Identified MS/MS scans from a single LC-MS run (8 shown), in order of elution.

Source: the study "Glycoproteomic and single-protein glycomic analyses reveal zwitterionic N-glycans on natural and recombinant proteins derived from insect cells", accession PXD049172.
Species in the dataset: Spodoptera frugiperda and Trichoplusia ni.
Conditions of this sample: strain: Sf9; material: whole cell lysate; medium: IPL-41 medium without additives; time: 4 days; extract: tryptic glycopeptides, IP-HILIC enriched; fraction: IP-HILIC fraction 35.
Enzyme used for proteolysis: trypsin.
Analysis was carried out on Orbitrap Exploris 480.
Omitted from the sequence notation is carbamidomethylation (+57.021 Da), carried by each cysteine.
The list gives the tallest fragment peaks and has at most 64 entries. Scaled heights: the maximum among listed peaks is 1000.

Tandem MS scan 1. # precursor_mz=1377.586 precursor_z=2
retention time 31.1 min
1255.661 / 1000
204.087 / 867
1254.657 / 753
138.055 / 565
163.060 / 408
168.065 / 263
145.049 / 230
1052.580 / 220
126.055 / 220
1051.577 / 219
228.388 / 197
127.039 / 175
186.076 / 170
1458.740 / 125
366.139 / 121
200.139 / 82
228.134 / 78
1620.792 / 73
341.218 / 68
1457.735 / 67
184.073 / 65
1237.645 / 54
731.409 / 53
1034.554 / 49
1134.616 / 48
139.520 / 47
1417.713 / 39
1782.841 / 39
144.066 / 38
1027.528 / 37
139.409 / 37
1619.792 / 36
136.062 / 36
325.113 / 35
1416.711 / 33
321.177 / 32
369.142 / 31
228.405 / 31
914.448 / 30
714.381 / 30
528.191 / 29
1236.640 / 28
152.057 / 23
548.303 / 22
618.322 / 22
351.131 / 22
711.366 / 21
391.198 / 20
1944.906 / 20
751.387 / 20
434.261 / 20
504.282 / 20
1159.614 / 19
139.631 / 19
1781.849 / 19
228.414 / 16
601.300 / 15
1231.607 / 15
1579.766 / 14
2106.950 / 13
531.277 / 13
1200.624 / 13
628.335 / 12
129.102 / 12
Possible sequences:
1. NILYN(HexNAc2Hex8)ISSK, 90%
Explained intensity: 69% | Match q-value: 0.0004
Labelled peaks: 129.102 y1-H2O | 138.055 ox HexNAc fragment | 144.066 ox HexNAc fragment | 168.065 ox HexNAc-2H2O | 186.076 ox HexNAc-H2O | 200.139 a2 | 204.087 ox HexNAc | 228.134 b2 | 321.177 y3 | 341.218 b3 | 366.139 ox HexHexNAc | 391.198 internal-LYN | 434.261 y4 | 504.282 b4 | 528.191 ox Hex2HexNAc | 531.277 y5-NH3 | 548.303 y5 | 601.300 b5-NH3 | 618.322 b5 | 711.366 y6 | 714.381 b6-NH3 | 731.409 b6 | 1051.577 Y0 | 1052.580 Y0 isotope | 1254.657 Y1 | 1255.661 Y1 isotope | 1457.735 Y2 | 1619.792 Y3 | 1781.849 Y4 | 1782.841 Y4 isotope

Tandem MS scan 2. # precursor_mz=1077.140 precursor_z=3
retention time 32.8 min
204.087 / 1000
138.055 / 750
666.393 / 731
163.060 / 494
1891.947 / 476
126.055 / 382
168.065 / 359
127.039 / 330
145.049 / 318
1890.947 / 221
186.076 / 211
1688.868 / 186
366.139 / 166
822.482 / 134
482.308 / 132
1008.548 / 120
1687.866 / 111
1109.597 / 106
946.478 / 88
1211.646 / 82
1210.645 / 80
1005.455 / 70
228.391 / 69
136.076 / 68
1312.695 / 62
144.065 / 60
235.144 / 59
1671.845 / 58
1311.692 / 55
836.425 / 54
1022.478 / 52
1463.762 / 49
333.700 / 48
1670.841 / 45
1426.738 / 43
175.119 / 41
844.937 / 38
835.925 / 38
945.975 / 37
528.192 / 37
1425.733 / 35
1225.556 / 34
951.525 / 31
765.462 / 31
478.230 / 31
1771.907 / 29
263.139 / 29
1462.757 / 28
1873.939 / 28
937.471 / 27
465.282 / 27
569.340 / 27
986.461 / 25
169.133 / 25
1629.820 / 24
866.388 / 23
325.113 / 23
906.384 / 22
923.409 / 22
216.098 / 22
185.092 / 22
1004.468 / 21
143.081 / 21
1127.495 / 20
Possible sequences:
1. YVN(HexNAc2Hex7)TTTGEGVPSPPIR selected as M+1, 90%
Explained intensity: 73% | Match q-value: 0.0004
Labelled peaks: 136.076 Imm-Y | 138.055 ox HexNAc fragment | 144.065 ox HexNAc fragment | 168.065 ox HexNAc-2H2O | 175.119 y1 | 185.092 internal-PS | 186.076 ox HexNAc-H2O | 204.087 ox HexNAc | 216.098 internal-NT | 235.144 a2 | 263.139 b2 | 333.700 y6 2+ | 366.139 ox HexHexNAc | 465.282 y4-NH3 | 478.230 b4 | 482.308 y4 | 528.192 ox Hex2HexNAc | 569.340 y5 | 666.393 y6 | 765.462 y7 | 822.482 y8 | 866.388 b8 | 906.384 b9-NH3 | 923.409 b9 | 945.975 Y1 2+ | 946.478 Y1 2+ isotope | 951.525 y9 | 1004.468 b10-H2O | 1005.455 b10-NH3 | 1008.548 y10 | 1022.478 b10 | 1109.597 y11 | 1210.645 y12 | 1211.646 y12 isotope | 1311.692 y13 | 1312.695 y13 isotope | 1425.733 y14 | 1426.738 y14 isotope | 1687.866 Y0 | 1688.868 Y0 isotope | 1890.947 Y1 | 1891.947 Y1 isotope

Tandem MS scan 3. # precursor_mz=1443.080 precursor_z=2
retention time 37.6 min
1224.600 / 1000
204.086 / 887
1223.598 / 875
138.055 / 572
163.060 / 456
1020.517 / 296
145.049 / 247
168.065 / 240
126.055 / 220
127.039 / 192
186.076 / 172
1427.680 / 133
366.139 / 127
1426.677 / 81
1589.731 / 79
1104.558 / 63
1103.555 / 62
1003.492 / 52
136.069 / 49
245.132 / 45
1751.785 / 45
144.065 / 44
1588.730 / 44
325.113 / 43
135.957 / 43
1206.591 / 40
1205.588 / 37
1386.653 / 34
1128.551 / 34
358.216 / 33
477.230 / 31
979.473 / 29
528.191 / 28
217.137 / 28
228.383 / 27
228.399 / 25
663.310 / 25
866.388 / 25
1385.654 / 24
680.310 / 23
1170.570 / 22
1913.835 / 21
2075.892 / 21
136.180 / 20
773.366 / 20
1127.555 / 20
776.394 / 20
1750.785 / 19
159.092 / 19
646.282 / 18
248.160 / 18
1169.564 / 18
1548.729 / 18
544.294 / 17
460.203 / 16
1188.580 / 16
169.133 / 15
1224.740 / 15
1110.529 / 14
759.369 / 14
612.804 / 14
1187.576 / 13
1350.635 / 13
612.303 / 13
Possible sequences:
1. LMLWN(HexNAc2Hex9)DTK, 90%
Explained intensity: 71% | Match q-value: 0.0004
Labelled peaks: 138.055 ox HexNAc fragment | 144.065 ox HexNAc fragment | 159.092 Imm-W | 168.065 ox HexNAc-2H2O | 186.076 ox HexNAc-H2O | 204.086 ox HexNAc | 217.137 a2 | 245.132 b2 | 248.160 y2 | 358.216 b3 | 366.139 ox HexHexNAc | 460.203 y4-NH3 | 477.230 y4 | 528.191 ox Hex2HexNAc | 544.294 b4 | 612.303 Y1 2+ | 612.804 Y1 2+ isotope | 646.282 y5-NH3 | 663.310 y5 | 759.369 y6-NH3 | 773.366 b6 | 776.394 y6 | 1020.517 Y0 | 1223.598 Y1 | 1224.600 Y1 isotope | 1426.677 Y2 | 1427.680 Y2 isotope | 1588.730 Y3 | 1589.731 Y3 isotope | 1750.785 Y4

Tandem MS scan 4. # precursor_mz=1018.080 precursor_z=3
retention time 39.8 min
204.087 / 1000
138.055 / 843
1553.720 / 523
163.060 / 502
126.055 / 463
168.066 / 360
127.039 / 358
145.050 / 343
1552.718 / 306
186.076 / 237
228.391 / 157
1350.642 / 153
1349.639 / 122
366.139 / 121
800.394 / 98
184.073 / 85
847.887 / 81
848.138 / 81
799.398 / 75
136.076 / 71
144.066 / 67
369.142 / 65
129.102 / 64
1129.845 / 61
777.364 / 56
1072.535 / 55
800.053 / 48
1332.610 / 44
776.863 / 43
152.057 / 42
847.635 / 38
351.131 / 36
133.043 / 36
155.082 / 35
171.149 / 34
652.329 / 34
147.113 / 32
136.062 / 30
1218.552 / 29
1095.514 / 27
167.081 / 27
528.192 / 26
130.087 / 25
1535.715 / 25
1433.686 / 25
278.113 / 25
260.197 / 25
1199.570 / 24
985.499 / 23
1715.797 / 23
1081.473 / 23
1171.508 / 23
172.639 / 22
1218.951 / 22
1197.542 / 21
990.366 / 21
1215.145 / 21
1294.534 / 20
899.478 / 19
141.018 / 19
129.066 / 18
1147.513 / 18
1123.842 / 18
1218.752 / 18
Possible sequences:
1. YN(HexNAc2Hex8)SSVFNYDIK, 90%
Explained intensity: 58% | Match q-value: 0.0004
Labelled peaks: 129.102 y1-H2O | 130.087 y1-NH3 | 136.076 Imm-Y | 138.055 ox HexNAc fragment | 144.066 ox HexNAc fragment | 147.113 y1 | 168.066 ox HexNAc-2H2O | 186.076 ox HexNAc-H2O | 204.087 ox HexNAc | 260.197 y2 | 278.113 b2 | 366.139 ox HexHexNAc | 528.192 ox Hex2HexNAc | 652.329 y5 | 776.863 Y1 2+ | 777.364 Y1 2+ isotope | 799.398 y6 | 985.499 y8 | 1072.535 y9 | 1349.639 Y0 | 1350.642 Y0 isotope | 1552.718 Y1 | 1553.720 Y1 isotope

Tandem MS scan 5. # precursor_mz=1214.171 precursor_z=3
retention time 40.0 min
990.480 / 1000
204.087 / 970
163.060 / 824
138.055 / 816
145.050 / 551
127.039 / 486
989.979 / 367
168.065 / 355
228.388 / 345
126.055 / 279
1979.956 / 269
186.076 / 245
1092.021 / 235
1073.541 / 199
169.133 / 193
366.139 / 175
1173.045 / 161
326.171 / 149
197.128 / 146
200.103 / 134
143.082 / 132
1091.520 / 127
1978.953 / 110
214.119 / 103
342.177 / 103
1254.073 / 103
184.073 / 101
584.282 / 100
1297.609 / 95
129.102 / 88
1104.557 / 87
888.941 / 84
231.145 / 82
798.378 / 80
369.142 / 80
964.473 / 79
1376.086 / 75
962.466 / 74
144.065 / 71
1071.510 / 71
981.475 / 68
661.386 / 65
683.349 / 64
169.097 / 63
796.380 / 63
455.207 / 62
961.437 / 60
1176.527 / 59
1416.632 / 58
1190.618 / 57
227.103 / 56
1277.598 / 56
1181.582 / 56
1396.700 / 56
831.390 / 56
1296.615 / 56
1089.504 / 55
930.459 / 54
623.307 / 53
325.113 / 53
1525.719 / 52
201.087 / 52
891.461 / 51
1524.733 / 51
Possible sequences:
1. FGLHEVDYQSPN(HexNAc2Hex9)LTR, 90%
Explained intensity: 36% | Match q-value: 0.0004
Labelled peaks: 138.055 ox HexNAc fragment | 144.065 ox HexNAc fragment | 168.065 ox HexNAc-2H2O | 186.076 ox HexNAc-H2O | 204.087 ox HexNAc | 342.177 b6 2+ | 366.139 ox HexHexNAc | 584.282 b5 | 683.349 b6 | 798.378 b7 | 961.437 b8 | 989.979 Y1 2+ | 1089.504 b9 | 1091.520 Y2 2+ | 1092.021 Y2 2+ isotope | 1176.527 b10 | 1978.953 Y1

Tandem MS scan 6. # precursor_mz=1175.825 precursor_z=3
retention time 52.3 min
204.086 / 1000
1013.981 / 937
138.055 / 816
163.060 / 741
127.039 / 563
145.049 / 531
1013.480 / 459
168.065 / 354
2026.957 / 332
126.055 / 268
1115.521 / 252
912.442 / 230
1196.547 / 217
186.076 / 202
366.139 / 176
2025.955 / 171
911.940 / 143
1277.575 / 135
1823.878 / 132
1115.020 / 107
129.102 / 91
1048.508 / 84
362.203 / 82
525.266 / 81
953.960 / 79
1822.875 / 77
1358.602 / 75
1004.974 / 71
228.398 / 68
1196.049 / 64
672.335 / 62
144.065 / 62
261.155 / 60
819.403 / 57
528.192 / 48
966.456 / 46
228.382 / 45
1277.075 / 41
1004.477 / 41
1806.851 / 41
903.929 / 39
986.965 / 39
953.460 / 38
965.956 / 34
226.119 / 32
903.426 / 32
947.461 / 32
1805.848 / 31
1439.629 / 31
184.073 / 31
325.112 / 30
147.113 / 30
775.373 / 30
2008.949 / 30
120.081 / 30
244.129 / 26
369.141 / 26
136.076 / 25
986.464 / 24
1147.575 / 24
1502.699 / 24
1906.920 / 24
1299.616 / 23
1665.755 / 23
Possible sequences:
1. KDNFGN(HexNAc2Hex8)VTQFFYTNK, 90%
Explained intensity: 66% | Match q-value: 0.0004
Labelled peaks: 120.081 Imm-F | 129.102 y1-H2O | 136.076 Imm-Y | 138.055 ox HexNAc fragment | 144.065 ox HexNAc fragment | 147.113 y1 | 168.065 ox HexNAc-2H2O | 186.076 ox HexNAc-H2O | 204.086 ox HexNAc | 226.119 b2-H2O | 244.129 b2 | 261.155 y2 | 362.203 y3 | 366.139 ox HexHexNAc | 525.266 y4 | 528.192 ox Hex2HexNAc | 672.335 y5 | 775.373 b7 | 819.403 y6 | 911.940 Y0 2+ | 912.442 Y0 2+ isotope | 947.461 y7 | 986.464 b9-H2O | 1004.477 b9 | 1013.480 Y1 2+ | 1013.981 Y1 2+ isotope | 1048.508 y8 | 1115.020 Y2 2+ | 1115.521 Y2 2+ isotope | 1147.575 y9 | 1196.049 Y3 2+ | 1277.075 Y4 2+ | 1822.875 Y0 | 1823.878 Y0 isotope | 2025.955 Y1 | 2026.957 Y1 isotope

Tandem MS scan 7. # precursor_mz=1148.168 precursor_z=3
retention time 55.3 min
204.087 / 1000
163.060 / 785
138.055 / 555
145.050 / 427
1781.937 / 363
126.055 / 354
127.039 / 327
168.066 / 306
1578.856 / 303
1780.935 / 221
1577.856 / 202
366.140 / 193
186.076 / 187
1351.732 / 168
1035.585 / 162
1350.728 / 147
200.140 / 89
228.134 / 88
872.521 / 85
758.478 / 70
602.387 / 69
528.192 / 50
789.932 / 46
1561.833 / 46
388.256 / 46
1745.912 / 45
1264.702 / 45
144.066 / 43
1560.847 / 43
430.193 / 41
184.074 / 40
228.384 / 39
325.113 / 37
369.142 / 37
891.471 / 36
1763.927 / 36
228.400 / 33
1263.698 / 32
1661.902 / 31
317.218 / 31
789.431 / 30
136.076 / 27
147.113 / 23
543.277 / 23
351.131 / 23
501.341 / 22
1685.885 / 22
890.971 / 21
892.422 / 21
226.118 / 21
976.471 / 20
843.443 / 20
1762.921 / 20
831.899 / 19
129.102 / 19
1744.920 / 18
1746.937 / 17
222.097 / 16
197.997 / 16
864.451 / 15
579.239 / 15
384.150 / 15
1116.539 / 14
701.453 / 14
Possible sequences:
1. N(HexNAc2Hex9)ISDIYNGVTIAGIK, 90%
Explained intensity: 65% | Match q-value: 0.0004
Labelled peaks: 129.102 y1-H2O | 136.076 Imm-Y | 138.055 ox HexNAc fragment | 144.066 ox HexNAc fragment | 147.113 y1 | 168.066 ox HexNAc-2H2O | 186.076 ox HexNAc-H2O | 200.140 a2 | 204.087 ox HexNAc | 228.134 b2 | 317.218 y3 | 366.140 ox HexHexNAc | 388.256 y4 | 430.193 b4 | 501.341 y5 | 528.192 ox Hex2HexNAc | 543.277 b5 | 602.387 y6 | 701.453 y7 | 758.478 y8 | 789.431 Y0 2+ | 789.932 Y0 2+ isotope | 872.521 y9 | 890.971 Y1 2+ | 891.471 Y1 2+ isotope | 976.471 b9 | 1035.585 y10 | 1263.698 y12 | 1264.702 y12 isotope | 1350.728 y13 | 1351.732 y13 isotope | 1577.856 Y0 | 1578.856 Y0 isotope | 1780.935 Y1 | 1781.937 Y1 isotope

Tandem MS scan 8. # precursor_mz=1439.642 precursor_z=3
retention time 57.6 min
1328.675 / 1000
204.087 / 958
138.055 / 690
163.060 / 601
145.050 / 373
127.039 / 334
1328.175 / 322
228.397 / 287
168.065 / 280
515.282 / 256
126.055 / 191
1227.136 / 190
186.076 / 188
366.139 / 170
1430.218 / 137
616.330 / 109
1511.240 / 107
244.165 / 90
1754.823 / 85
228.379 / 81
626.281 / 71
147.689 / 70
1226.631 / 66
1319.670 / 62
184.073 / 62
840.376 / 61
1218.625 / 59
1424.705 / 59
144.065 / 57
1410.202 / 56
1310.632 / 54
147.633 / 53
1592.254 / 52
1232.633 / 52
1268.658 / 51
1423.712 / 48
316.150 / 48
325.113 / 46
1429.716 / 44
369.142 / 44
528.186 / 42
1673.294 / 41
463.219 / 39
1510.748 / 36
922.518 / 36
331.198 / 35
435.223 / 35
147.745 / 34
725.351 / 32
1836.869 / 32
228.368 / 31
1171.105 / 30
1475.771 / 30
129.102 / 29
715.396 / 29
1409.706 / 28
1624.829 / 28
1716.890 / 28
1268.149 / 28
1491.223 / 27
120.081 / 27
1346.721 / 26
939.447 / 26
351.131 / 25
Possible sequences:
1. VTDFYVDVNKEISLN(HexNAc2Hex9)VTPSSPK, 90%
Explained intensity: 50% | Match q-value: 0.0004
Labelled peaks: 120.081 Imm-F | 129.102 y1-H2O | 138.055 ox HexNAc fragment | 144.065 ox HexNAc fragment | 168.065 ox HexNAc-2H2O | 186.076 ox HexNAc-H2O | 204.087 ox HexNAc | 244.165 y2 | 316.150 b3 | 331.198 y3 | 366.139 ox HexHexNAc | 435.223 a4 | 463.219 b4 | 515.282 y5 | 616.330 y6 | 626.281 b5 | 715.396 y7 | 725.351 b6 | 840.376 b7 | 939.447 b8 | 1226.631 Y0 2+ | 1227.136 Y0 2+ isotope | 1310.632 b11 | 1328.175 Y1 2+ | 1423.712 b12 | 1424.705 b12 isotope | 1429.716 Y2 2+ | 1430.218 Y2 2+ isotope | 1510.748 b13